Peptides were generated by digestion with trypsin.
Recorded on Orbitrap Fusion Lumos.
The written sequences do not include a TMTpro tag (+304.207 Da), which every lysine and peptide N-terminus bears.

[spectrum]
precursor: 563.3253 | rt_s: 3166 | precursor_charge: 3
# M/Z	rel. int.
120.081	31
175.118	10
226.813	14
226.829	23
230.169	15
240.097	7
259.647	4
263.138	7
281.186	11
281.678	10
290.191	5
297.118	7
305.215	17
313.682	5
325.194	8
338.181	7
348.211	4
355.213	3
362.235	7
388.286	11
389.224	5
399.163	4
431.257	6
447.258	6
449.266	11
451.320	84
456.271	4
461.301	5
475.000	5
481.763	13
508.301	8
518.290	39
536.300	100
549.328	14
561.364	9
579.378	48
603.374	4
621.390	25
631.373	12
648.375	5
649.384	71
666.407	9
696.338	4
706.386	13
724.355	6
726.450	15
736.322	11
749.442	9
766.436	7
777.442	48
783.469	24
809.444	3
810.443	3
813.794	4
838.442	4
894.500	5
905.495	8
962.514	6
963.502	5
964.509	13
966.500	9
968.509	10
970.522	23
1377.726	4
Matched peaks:
451.320	y1 +K
579.378	y2 +Q
290.191	y2++
726.450	y3 +F
783.469	y4 +G
456.271	y5++ +Q
362.235	b1 +G
449.266	b2 +S
536.300	b3 +S
649.384	b4 +L
777.442	b5 +Q
905.495	b6 +Q
962.514	b7 +G
561.364	y2-H2O
281.678	y2-NH3++
355.213	y3-NH3++
766.436	y4-NH3
894.500	y5-NH3
431.257	b2-H2O
518.290	b3-H2O
631.373	b4-H2O
508.301	a3
621.390	a4
749.442	a5
120.081	Imm-F
305.215	tag ion
Top candidate: GSSLQQGFQK [99%]
Elemental formula: C62[13C]14H124N16[15N]4O22
Calculated monoisotopic mass: 1686.9550 Da
Precursor mass error: -0.6 ppm
Explained intensity: 66%
Cleavages seen: 9 of 9